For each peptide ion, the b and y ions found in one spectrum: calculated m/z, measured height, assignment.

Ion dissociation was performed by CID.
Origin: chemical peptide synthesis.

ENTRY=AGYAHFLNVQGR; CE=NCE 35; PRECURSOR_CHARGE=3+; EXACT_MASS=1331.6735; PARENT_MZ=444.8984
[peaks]
(602.815 100.0) y10(2+)
(360.199 71.6) y3
(631.325 60.8) y11(2+)
(521.283 29.3) y9(2+)
(573.310 26.8) y5
(459.267 23.8) y4
(487.248 19.9) b9(2+)
(437.714 17.6) b8(2+)
(232.140 17.5) y2
(380.692 13.2) b7(2+)
(874.421 13.1) b8
(417.235 11.0) y7(2+)
(551.277 10.7) b10(2+)
(230.137 8.7) y4(2+)
(485.764 8.5) y8(2+)
(760.378 8.0) b7
(287.159 7.5) y5(2+)
(579.788 5.5) b11(2+)
(175.119 3.7) y1
(500.225 3.7) b5
(180.603 3.4) y3(2+)
(292.129 3.2) b3
(973.489 2.9) b9
(129.066 2.5) b2
(363.166 2.3) b4
(686.394 1.9) y6
(647.294 1.5) b6
(324.150 1.4) b6(2+)
(833.463 0.8) y7
(250.616 0.6) b5(2+)
(1158.569 0.1) b11
$$$$

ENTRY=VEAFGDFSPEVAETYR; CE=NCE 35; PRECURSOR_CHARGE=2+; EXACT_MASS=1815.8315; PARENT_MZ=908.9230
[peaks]
(964.473 100.0) y8
(1051.505 78.7) y9
(1370.622 35.5) y12
(639.310 34.7) y5
(1198.574 34.2) y10
(853.373 28.1) b8
(794.868 26.3) y14(2+)
(766.341 20.7) b7
(1178.536 18.3) b11
(759.349 16.0) y13(2+)
(1313.601 13.3) y11
(568.273 12.5) y4
(619.272 10.2) b6
(738.378 9.9) y6
(439.230 9.0) y3
(1517.691 8.5) y13
(1378.616 7.5) b13
(1249.573 7.4) b12
(447.224 4.6) b4
(300.155 3.8) b3
(1588.728 3.8) y14
(1079.468 3.2) b10
(1479.664 2.7) b14
(867.421 2.4) y7
(950.425 2.3) b9
(1642.727 2.0) b15
(338.182 2.0) y2
(504.245 1.2) b5
(859.389 1.1) y15(2+)
(526.256 0.9) y9(2+)
(657.304 0.7) y11(2+)
$$$$

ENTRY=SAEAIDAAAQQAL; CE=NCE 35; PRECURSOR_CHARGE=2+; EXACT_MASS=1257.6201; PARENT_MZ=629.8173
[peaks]
(787.394 100.0) y8
(472.240 62.7) b5
(729.341 30.3) b8
(530.293 29.7) y5
(601.330 29.2) y6
(658.304 19.5) b7
(800.378 13.5) b9
(359.156 11.6) b4
(928.437 11.4) b10
(459.256 11.3) y4
(587.267 10.2) b6
(672.367 10.1) y7
(1056.496 8.6) b11
(1127.533 6.4) b12
(331.198 5.3) y3
(900.479 5.1) y9
(971.516 4.2) y10
(288.119 2.5) b3
(203.139 2.5) y2
(1100.558 0.2) y11
$$$$

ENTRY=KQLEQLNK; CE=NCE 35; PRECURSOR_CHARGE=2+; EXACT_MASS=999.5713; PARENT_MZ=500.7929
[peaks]
(374.240 100.0) y3
(627.346 70.0) b5
(854.473 67.5) b7
(261.156 51.9) y2
(872.484 35.9) y7
(436.745 30.7) y7(2+)
(147.113 26.0) y1
(314.177 15.5) b5(2+)
(316.174 13.8) y5(2+)
(740.430 9.1) b6
(257.161 7.3) b2
(370.245 6.9) b3
(370.719 6.9) b6(2+)
(744.425 5.4) y6
(631.341 5.1) y5
(250.147 2.5) b4(2+)
$$$$

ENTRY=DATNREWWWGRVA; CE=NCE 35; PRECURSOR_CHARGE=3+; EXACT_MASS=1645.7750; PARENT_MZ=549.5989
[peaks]
(588.325 100.0) y5
(402.162 86.9) b4
(402.246 86.9) y4
(530.236 69.3) b8(2+)
(623.275 43.1) b9(2+)
(623.317 43.1) y9(2+)
(730.863 40.0) y11(2+)
(873.385 21.5) b7
(774.405 20.8) y6
(437.196 20.5) b7(2+)
(1059.464 16.5) b8
(779.371 15.6) b12(2+)
(680.339 10.1) y10(2+)
(687.306 9.8) b6
(480.746 9.1) y7(2+)
(187.071 5.8) b2
(729.837 4.3) b11(2+)
(558.263 3.5) b5
(345.224 2.9) y3
(288.119 2.2) b3
(344.156 2.1) b6(2+)
(651.786 1.8) b10(2+)
(960.484 1.4) y7
(201.627 1.0) y4(2+)
(766.381 0.7) y12(2+)
(189.123 0.5) y2
(279.635 0.3) b5(2+)
(173.116 0.2) y3(2+)
(1089.526 0.2) y8
$$$$

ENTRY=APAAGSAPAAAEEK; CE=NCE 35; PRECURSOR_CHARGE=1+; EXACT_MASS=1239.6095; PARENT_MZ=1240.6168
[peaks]
(715.362 100.0) y7
(1072.527 46.4) y12
(1001.490 43.7) y11
(930.453 25.7) y10
(1094.511 19.5) b13
(786.399 18.7) y8
(965.469 17.3) b12
(765.389 11.6) b10
(1169.580 10.2) y13
(873.431 9.8) y9
(836.426 7.9) b11
(526.262 6.1) b7
(547.272 6.0) y5
(694.352 5.6) b9
(476.235 3.0) y4
(455.225 2.1) b6
(623.315 1.8) b8
(618.309 1.7) y6
(405.198 0.6) y3
(368.193 0.5) b5
$$$$

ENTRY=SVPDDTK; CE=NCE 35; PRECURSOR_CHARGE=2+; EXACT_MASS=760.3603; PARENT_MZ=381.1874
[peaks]
(575.267 100.0) y5
(187.108 30.4) b2
(288.137 29.1) y5(2+)
(363.187 5.4) y3
(514.214 2.7) b5
(248.160 1.4) y2
(147.113 1.1) y1
(284.160 1.0) b3
(615.262 1.0) b6
(399.187 0.6) b4
(478.214 0.5) y4
(674.336 0.1) y6
$$$$